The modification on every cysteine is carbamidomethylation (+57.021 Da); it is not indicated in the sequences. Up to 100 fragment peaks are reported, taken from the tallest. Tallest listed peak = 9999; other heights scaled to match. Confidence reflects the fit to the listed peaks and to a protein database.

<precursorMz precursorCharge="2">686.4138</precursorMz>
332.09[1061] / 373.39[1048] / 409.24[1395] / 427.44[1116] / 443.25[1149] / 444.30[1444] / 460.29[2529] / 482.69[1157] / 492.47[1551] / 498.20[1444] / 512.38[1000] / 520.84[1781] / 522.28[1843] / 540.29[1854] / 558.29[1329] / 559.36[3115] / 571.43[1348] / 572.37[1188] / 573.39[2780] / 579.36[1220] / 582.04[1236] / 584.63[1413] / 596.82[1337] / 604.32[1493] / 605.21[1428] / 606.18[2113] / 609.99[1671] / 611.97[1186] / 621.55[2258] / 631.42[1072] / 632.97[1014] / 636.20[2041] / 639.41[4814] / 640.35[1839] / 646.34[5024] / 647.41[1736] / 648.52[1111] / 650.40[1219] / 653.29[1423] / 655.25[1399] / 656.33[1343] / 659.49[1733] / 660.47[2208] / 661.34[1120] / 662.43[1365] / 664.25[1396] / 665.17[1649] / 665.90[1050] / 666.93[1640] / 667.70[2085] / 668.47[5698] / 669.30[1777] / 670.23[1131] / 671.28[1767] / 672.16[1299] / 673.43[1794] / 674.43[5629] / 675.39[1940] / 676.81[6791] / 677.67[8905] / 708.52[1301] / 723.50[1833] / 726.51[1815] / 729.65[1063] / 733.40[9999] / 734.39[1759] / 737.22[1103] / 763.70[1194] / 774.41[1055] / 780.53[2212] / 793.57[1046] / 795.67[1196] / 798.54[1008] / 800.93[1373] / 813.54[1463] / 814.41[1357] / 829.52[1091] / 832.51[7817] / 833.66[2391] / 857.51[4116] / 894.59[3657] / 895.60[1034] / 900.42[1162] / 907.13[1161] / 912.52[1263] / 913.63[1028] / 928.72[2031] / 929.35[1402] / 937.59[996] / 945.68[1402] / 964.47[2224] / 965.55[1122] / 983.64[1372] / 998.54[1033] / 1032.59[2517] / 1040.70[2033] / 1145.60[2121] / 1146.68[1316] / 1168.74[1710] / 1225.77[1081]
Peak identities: 460.29 is y4, 559.36 is y5 +V, 646.34 is y6 +S, 733.40 is y7 +S, 832.51 is y8 +V, 945.68 is y9 +L, 1032.59 is y10 +S, 1145.60 is y11 +L, 427.44 is b4, 639.41 is b6 +LV, 726.51 is b7 +S, 813.54 is b8 +S, 912.52 is b9 +V, 1040.70 is b10 +Q, 1168.74 is b11 +Q, 1225.77 is b12 +G, 443.25 is y4-NH3, 409.24 is b4-H2O, 708.52 is b7-H2O, 894.59 is b9-H2O, 512.38 is a5, 677.67 is p-H2O^2+, 640.35 is b6 iso1, 647.41 is y6 iso1, 734.39 is y7 iso1, 833.66 is y8 iso1, 895.60 is b9-H2O iso1, 1146.68 is y11 iso1
Potential peptides:
- LILSLVSSVQQGK	99%
Error: -0.2 ppm; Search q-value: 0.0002; Observed mass: 1370.813 Da; Order not shown by the fragments: none

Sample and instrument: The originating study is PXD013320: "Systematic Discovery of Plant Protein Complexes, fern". The sample comes from Ceratopteris richardii. The sample: run type: fraction series; material: frond extract; extract: native extract, size exclusion chromatography. Digest: trypsin. Measured on Orbitrap Fusion. Fragment m/z values are accurate only to about 0.5.